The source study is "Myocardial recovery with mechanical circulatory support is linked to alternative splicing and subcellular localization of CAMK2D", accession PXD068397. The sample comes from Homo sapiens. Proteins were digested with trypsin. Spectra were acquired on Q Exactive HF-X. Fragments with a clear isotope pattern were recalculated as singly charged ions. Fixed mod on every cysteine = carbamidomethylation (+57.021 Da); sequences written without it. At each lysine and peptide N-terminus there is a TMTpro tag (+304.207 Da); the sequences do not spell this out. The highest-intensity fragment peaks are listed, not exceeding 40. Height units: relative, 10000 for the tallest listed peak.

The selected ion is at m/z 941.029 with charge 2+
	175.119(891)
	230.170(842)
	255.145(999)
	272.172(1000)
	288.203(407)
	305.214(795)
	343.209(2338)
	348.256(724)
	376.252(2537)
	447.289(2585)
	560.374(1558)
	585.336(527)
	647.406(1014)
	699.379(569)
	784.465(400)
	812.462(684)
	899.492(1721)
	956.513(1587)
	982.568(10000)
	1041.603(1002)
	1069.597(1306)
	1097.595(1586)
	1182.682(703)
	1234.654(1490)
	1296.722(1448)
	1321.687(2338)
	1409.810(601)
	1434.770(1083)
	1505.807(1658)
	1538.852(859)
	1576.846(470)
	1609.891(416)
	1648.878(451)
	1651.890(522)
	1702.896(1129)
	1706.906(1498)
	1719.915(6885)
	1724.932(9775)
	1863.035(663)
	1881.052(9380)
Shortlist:
1. AALSHDGILNLEAPR, almost certain
Modifications: only the fixed ones
Monoisotopic mass: 1880.0441 Da
Explained intensity: 70%
Cleavages seen: 14 of 14
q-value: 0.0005
From protein: Heat shock protein beta-2 (HSPB2, Q16082)
Residues: 134-148
Protein's organism: Homo sapiens
Residues whose order the peaks leave open: none
Fragment ions:
  175.119 y1+
  255.145 y2-NH3+
  272.172 y2+
  305.214 tag ion
  343.209 y3+
  348.256 a1+
  376.252 b1+
  447.289 b2+
  560.374 b3+
  585.336 y5+
  647.406 b4+
  699.379 y6+
  784.465 b5+
  812.462 y7+
  899.492 b6+
  956.513 b7+
  982.568 y9+
  1041.603 a8+
  1069.597 b8+
  1097.595 y10+
  1182.682 b9+
  1234.654 y11+
  1296.722 b10+
  1321.687 y12+
  1409.810 b11+
  1434.770 y13+
  1505.807 y14+
  1538.852 b12+
  1609.891 b13+
  1881.052 precursor+